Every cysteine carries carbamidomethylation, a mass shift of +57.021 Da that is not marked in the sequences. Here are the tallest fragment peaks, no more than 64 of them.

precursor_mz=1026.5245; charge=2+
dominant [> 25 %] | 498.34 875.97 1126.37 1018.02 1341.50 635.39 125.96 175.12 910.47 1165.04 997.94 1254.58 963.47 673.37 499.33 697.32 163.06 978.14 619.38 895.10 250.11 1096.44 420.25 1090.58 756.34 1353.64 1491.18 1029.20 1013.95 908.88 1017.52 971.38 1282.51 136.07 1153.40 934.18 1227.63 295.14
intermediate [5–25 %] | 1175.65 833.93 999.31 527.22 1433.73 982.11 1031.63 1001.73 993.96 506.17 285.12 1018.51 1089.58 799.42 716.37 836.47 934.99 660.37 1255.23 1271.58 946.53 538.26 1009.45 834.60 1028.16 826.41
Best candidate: [Acetyl]-MQPQSVLHSGYFHPLLR (confidence 0.90)
Modifications: acetylation on the N-terminus
Elemental formula: C94H142N26O24S
Monoisotopic mass: 2051.0411 Da
Intensity explained: 25%
Protein: Delta-aminolevulinic acid dehydratase (ALAD, P13716)
Species: Homo sapiens
Measured neutral mass: 2051.034 Da
Order taken from the database: M1-Q2, P3-Q4, S5-L7, S9-F12, P14-L16
Peak identities: 136.07: immonium Y, 175.12: y1, 498.34: y4, 527.22: b4, 635.39: y5, 826.41: b7, 875.97: y15^2+, 963.47: b8, 1017.52: parent-18^2+, 1018.02: parent-17^2+, 1089.58: y9

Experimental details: Organism: Homo sapiens. Experimental condition: strain: HepaRG; material: differentiated HepaRG cells; genotype: vector control. Digestion protease: trypsin. Recorded on 6550 iFunnel Q-TOF LC/MS.